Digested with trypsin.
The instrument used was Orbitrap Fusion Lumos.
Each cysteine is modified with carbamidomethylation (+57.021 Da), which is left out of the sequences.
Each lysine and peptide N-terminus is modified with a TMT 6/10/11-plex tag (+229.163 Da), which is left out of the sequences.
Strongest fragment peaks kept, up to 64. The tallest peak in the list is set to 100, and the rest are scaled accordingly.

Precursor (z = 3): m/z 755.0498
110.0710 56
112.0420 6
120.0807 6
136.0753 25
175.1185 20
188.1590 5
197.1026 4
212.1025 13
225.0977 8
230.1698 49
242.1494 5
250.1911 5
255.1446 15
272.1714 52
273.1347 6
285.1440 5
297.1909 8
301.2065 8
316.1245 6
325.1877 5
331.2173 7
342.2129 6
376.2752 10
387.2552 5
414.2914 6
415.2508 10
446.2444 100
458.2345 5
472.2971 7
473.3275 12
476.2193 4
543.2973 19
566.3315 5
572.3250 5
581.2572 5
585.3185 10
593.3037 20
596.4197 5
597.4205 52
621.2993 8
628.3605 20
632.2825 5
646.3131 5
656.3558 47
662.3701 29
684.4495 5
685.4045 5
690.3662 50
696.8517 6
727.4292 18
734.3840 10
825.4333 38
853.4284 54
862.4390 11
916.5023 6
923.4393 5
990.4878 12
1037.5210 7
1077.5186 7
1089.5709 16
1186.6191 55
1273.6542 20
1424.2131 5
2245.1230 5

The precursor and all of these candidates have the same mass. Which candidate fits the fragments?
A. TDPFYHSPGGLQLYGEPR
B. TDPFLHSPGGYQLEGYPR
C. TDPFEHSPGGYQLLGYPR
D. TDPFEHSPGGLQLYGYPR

A, peptide TDPFYHSPGGLQLYGEPR.

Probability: 99%
Ion assignments: 446.24: b2, 110.07: imm. H, 1186.62: y11, 853.43: b5, 272.17: y2, 690.37: b4, 230.17: intact tag, 825.43: a5, 662.37: a4, 136.08: imm. Y, 1273.65: y12, 175.12: y1, 543.30: b3, 1089.57: y10, 255.14: y2-NH3, 212.10: internal-PGG, 990.49: b6, 862.44: y7, 734.38: y6, 225.10: internal-HS, 621.30: y5, 1077.52: b7, 331.22: b1, 120.08: imm. F, 696.85: y13-H2O++, 458.23: y4, 632.28: internal-PFYHS, 242.15: internal-LQ, 566.33: internal-PGGLQL, 325.19: internal-PGGL, 197.10: internal-HS-CO